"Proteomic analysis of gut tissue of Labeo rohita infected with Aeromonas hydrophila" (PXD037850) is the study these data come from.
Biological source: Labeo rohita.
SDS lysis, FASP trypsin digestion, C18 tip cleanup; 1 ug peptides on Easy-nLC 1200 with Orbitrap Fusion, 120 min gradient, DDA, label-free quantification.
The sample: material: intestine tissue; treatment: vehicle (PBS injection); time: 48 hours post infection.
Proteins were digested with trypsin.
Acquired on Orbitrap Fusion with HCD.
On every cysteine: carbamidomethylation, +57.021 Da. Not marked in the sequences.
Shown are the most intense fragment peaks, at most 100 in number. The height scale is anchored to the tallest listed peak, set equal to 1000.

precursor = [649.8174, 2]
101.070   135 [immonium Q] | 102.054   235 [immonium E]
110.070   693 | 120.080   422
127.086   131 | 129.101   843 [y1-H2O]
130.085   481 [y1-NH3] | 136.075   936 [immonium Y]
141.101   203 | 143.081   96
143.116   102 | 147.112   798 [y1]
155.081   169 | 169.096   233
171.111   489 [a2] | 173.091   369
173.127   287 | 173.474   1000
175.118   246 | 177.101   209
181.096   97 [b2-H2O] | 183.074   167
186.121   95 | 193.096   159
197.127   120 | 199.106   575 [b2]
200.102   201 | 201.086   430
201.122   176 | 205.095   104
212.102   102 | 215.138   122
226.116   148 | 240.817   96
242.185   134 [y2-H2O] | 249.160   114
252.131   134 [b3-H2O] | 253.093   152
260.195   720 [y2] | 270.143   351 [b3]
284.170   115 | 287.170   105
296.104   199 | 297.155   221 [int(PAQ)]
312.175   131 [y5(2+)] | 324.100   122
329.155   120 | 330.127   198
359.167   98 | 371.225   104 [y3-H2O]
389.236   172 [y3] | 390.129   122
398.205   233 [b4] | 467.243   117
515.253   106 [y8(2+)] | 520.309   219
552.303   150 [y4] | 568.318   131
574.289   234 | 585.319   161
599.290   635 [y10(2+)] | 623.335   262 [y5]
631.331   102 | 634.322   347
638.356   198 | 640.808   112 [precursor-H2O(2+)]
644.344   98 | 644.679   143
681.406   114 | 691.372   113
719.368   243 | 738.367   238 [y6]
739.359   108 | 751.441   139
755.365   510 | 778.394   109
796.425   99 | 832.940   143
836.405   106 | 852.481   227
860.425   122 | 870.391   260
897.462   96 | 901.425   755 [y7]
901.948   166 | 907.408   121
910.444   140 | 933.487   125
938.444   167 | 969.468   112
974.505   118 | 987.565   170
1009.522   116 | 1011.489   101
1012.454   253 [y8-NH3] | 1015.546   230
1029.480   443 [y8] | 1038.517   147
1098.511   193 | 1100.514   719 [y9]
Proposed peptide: TPAQYDAYELK
Posterior probability: 99%
Modifications: none | Share of listed intensity explained: 44% | Backbone bonds with an ion: 10 of 10 | Observed mass: 1297.620 Da | Order not fixed by the main ion series: none